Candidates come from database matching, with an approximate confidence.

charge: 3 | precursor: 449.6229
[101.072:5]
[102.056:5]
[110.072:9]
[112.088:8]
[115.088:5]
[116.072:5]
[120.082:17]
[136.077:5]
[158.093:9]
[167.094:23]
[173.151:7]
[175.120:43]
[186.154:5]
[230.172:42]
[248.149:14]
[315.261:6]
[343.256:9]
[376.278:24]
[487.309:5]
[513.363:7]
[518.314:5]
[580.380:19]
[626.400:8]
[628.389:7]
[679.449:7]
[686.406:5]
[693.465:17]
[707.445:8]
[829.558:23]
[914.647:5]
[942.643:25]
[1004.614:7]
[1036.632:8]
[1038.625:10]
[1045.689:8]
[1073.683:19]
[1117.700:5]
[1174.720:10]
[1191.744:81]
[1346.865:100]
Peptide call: (+229.16)-IK(+229.16)ELMVR, 98%
Modified residues: a TMT 6/10/11-plex tag on the N-terminus and a TMT 6/10/11-plex tag on K2 | Molecular formula: C55[13C]8H113N13[15N]2O14S | Intensity explained: 50% | Bonds covered: 5 of 6 | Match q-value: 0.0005 | Neutral mass: 1345.847 Da | Order not fixed by the main ion series: K2-E3
Ions assigned: [(175.12, "y1"), (518.31, "y4"), (1004.61, "y6"), (343.26, "b1"), (829.56, "b3"), (942.64, "b4"), (1073.68, "b5"), (158.09, "y1-NH3"), (315.26, "a1"), (914.65, "a4"), (1045.69, "a5"), (1346.87, "prec"), (102.06, "imm. E"), (112.09, "imm. R-NH3"), (230.17, "tag ion")]

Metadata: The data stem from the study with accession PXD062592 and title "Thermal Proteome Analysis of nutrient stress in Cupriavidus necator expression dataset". Sample origin: Cupriavidus necator H16. Conditions of this sample: strain: H16; material: cells. The peptides come from proteins digested with trypsin. Mass spectrometer used: Q Exactive. Fragments with a clear isotope pattern were recalculated as singly charged ions.